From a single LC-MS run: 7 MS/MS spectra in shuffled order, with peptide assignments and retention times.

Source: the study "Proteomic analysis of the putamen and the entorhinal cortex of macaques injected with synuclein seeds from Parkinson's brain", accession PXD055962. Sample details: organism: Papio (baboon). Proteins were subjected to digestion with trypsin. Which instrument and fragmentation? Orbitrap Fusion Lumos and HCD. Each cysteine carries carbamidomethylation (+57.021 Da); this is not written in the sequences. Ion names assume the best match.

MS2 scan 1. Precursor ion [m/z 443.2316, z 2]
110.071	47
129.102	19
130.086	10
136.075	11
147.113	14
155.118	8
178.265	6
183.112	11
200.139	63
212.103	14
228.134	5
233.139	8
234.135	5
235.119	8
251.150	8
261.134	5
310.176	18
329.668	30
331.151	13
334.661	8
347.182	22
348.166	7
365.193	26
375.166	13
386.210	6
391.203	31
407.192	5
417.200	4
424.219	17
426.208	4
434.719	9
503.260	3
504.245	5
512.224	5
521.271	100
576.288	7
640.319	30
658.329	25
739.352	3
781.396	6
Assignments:
- 521.271: y4
- 200.139: a2
- 110.071: imm. H
- 329.668: y5^2
- 365.193: b3
- 658.329: y5
- 347.182: b3-H2O
- 129.102: y1-H2O
- 310.176: y2
- 424.219: y3
- 212.103: int(PN)
- 147.113: y1
- 375.166: int(PNY)
- 136.075: imm. Y
- 130.086: y1-NH3
- 434.719: parent-NH3^2
- 235.119: int(HP)
- 251.150: int(LH)
- 348.166: b3-NH3
- 576.288: b5
- 386.210: y6^2
- 512.224: int(HPNY)
- 504.245: y4-NH3
- 407.192: y3-NH3
- 228.134: b2
- 503.260: y4-H2O
- 739.352: b6
What it could be: {"NLHPNYK": 0.99}
Retention time: 17.0 min

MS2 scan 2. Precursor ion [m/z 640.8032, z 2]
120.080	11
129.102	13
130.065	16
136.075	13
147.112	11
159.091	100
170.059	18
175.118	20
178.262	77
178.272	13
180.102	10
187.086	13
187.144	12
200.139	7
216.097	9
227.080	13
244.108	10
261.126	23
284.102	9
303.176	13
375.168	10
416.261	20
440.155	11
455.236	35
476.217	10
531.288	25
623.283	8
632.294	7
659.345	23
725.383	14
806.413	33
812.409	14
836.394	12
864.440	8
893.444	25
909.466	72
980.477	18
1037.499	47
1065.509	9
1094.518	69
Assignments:
- 159.091: imm. W
- 1094.518: y10
- 1037.499: y9
- 806.413: y6
- 893.444: y7
- 531.288: y4
- 659.345: y5
- 175.118: y1
- 416.261: y3
- 980.477: y8
- 303.176: y2
- 120.080: imm. F
- 244.108: b2
- 632.294: parent-NH3^2
What it could be: {"WGGSSFQDIQR": 0.99}
Retention time: 43.3 min

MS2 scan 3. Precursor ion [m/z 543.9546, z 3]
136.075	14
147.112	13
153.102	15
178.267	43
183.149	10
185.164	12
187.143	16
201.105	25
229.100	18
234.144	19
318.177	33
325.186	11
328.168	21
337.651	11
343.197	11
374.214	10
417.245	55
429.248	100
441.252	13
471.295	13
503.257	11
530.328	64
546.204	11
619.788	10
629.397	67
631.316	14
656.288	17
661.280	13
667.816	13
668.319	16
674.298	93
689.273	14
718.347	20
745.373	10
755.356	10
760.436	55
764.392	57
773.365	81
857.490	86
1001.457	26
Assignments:
- 429.248: y8^2
- 674.298: b6
- 857.490: y8
- 773.365: b7
- 629.397: y6
- 530.328: y5
- 417.245: y4
- 760.436: y7
- 318.177: y3
- 1001.457: b9
- 201.105: int(PM-CO)
- 328.168: int(VPM)
- 229.100: int(PM)
- 656.288: b6-H2O
- 147.112: y1
- 441.252: int(PMVL)
- 325.186: b3-H2O
- 337.651: b6^2
- 343.197: b3
- 755.356: b7-H2O
- 745.373: a7
What it could be: {"VKDSEDVPMVLVGNK": 0.99}
Retention time: 44.8 min

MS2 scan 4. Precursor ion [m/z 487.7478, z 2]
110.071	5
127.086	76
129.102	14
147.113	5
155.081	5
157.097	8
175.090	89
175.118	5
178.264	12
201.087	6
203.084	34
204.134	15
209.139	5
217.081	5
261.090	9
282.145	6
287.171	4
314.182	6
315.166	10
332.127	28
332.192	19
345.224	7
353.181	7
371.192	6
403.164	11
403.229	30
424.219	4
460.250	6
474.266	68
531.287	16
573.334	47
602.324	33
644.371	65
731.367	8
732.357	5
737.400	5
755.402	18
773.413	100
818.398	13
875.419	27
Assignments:
- 602.324: y6
- 875.419: y9
- 531.287: y5
- 129.102: a2
- 818.398: y8
- 731.367: y7
- 157.097: b2
- 345.224: y3
- 460.250: y4
- 175.118: y1
What it could be: {"VGSEAADVAR": 0.99}
Retention time: 21.4 min

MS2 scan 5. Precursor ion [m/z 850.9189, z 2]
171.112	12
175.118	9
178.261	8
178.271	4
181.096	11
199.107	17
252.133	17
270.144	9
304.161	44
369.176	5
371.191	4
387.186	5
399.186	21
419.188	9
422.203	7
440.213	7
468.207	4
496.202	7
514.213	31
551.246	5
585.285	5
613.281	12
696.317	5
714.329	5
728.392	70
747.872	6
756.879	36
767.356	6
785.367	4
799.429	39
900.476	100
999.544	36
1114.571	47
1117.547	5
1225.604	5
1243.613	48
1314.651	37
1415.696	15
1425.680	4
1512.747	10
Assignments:
- 900.476: y8
- 728.392: y6
- 1243.613: y11
- 1114.571: y10
- 304.161: y2
- 799.429: y7
- 1314.651: y12
- 999.544: y9
- 756.879: y14^2
- 514.213: int(PTAED)
- 399.186: int(PTAE)
- 199.107: int(TP)
- 252.133: int(PTA-H2O)
- 1415.696: y13
- 171.112: int(TP-CO)
- 613.281: int(PTAEDV)
- 181.096: int(TP-H2O)
- 1512.747: y14
- 175.118: y1
- 419.188: y3
- 270.144: int(PTA)
- 440.213: b5-H2O
- 747.872: y14-H2O^2
- 369.176: b4-H2O
- 387.186: b4
- 1225.604: y11-H2O
- 371.191: int(TPTA)
What it could be: {"STPTAEDVTAPLVDER": 0.99}
Retention time: 50.9 min

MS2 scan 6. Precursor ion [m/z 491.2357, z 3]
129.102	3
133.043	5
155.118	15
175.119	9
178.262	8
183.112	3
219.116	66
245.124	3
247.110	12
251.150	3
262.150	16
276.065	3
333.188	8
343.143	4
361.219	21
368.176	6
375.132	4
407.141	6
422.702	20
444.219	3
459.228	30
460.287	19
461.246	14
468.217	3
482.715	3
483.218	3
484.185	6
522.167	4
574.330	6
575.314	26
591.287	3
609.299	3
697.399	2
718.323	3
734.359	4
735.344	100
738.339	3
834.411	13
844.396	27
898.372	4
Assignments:
- 262.150: y2
- 461.246: y4
- 175.119: y1
- 333.188: y3
- 574.330: y5
- 133.043: imm. C(cam)
- 734.359: y6
- 898.372: b8
- 591.287: b6-H2O
- 444.219: y4-NH3
- 251.150: b2
- 738.339: b7
- 609.299: b6
- 245.124: y2-NH3
What it could be: {"LHAEGTECLQASR": 0.99}
Probably co-isolated: M(+15.99)VCDVVSR, 2+, precursor 491.23. Ions: b2 247.110, y3 361.219, b3 407.141, y4 460.287, b4 522.167, y5 575.314, y6 735.344, y7 834.411
Retention time: 24.4 min

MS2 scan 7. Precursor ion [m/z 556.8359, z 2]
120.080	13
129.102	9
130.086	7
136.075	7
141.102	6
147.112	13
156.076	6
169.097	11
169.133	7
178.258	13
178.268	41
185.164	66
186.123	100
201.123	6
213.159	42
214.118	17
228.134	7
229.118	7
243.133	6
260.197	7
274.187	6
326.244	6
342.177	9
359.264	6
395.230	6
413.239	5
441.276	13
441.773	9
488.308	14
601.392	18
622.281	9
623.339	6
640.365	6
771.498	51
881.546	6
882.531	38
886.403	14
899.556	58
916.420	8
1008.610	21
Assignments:
- 186.123: a2
- 185.164: int(VL-CO)
- 899.556: y8
- 771.498: y7
- 213.159: int(VL)
- 882.531: y8-NH3
- 601.392: y5
- 214.118: b2
- 488.308: y4
- 147.112: y1
- 441.276: y8-H2O^2
- 342.177: b3
- 441.773: y8-NH3^2
- 129.102: y1-H2O
- 260.197: y2
- 130.086: y1-NH3
- 229.118: int(EV)
- 228.134: int(VQ)
- 201.123: int(EV-CO)
- 881.546: y8-H2O
- 243.133: int(IE)
- 359.264: y3
- 413.239: int(GIIE)
What it could be: {"NVQGIIEVLK": 0.99}
Retention time: 57.0 min